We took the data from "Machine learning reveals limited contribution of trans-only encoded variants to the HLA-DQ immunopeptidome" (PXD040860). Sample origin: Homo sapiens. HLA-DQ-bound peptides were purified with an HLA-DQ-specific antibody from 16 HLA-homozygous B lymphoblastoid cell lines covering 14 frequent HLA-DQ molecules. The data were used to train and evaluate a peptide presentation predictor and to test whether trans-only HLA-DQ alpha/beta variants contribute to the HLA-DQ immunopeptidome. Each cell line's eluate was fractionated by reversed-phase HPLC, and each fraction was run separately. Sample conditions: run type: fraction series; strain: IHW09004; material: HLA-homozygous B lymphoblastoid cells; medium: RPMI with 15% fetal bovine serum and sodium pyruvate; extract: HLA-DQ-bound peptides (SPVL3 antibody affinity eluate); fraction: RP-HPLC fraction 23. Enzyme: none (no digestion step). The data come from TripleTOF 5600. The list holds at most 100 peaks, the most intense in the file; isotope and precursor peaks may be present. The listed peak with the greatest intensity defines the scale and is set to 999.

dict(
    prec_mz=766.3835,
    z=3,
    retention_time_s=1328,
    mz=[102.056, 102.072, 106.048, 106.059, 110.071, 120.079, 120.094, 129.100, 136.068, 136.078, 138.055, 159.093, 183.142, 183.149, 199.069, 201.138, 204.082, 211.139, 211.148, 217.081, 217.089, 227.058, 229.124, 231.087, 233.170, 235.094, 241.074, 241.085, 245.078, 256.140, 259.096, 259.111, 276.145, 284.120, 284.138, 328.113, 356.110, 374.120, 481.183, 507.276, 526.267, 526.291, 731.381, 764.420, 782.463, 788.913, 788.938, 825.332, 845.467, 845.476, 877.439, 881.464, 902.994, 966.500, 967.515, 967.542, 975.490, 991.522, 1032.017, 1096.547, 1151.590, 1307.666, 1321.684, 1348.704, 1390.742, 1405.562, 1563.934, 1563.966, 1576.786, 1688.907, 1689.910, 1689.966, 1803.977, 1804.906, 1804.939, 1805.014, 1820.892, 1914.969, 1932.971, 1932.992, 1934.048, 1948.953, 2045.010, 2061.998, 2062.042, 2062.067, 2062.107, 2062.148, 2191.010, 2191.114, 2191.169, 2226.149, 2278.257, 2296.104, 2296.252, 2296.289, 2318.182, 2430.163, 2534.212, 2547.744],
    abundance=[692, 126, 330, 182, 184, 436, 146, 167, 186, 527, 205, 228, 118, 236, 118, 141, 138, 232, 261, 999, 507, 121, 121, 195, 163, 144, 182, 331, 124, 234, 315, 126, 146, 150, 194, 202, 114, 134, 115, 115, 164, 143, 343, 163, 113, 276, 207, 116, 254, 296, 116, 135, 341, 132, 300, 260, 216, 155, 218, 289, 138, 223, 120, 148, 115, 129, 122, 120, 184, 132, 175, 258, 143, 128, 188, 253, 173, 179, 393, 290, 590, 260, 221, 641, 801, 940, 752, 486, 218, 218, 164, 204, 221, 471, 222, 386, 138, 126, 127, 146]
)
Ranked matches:
1. LPWEKKKYFQDLLDEEES	99%
Modified residues: none
Chemical formula: C106H157N23O34
Precursor error: +1.0 ppm
Species: Homo sapiens
Order taken from the database: L1-P2, W3-E4, K7-Q10, D11-L12
Ions assigned:
217.08: y2-H2O
102.06: immonium E
1934.05: b15
136.08: immonium Y
120.08: immonium F
902.99: b14^2+
106.05: y1
967.52: b15^2+
845.48: b13^2+
1096.55: b17^2+
211.15: b2
183.15: a2
159.09: immonium W
2045.01: b16-H2O
1032.02: b16^2+
788.94: b12^2+
1804.94: b14
1689.91: b13
526.27: b4
764.42: b6-H2O
1348.70: b10
235.09: y2
374.12: internal DEE
877.44: y14-H2O^2+
356.11: internal DEE-H2O
782.46: b6